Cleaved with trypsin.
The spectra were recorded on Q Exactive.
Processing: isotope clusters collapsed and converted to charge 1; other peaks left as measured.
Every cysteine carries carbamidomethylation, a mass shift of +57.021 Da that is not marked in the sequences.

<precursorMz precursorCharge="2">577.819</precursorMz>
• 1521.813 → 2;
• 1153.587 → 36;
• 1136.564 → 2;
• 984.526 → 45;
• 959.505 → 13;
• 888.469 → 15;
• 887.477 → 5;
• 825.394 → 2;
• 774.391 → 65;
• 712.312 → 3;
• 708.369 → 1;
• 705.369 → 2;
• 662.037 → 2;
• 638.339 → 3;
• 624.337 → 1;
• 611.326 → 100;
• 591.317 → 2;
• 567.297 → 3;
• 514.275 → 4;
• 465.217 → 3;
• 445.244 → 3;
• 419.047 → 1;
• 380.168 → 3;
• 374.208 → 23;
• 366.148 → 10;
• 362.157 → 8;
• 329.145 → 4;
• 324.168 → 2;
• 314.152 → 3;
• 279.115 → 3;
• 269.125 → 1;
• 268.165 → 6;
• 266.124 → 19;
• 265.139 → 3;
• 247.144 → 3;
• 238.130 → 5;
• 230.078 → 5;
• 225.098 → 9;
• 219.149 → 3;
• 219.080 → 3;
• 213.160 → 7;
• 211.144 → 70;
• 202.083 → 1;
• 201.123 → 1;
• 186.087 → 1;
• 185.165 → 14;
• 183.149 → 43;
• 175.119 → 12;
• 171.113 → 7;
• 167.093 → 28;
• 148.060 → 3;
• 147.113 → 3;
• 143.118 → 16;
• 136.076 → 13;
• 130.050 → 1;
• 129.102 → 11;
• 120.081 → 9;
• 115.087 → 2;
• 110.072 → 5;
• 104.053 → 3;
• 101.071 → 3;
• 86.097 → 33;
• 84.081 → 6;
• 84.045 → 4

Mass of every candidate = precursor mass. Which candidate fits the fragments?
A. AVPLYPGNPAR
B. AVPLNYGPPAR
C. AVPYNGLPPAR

A

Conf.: 99%
Annotated peaks:
ion	m/z
imm L/I	86.10
imm Y	136.08
a2	143.12
b2	171.11
y1	175.12
int(PL-28)	183.15
int(PL)	211.14
b3	268.17
int(PGN)	269.13
int(PLY)	374.21
y5	514.28
y6	611.33
y7	774.39
y8	887.48
y9	984.53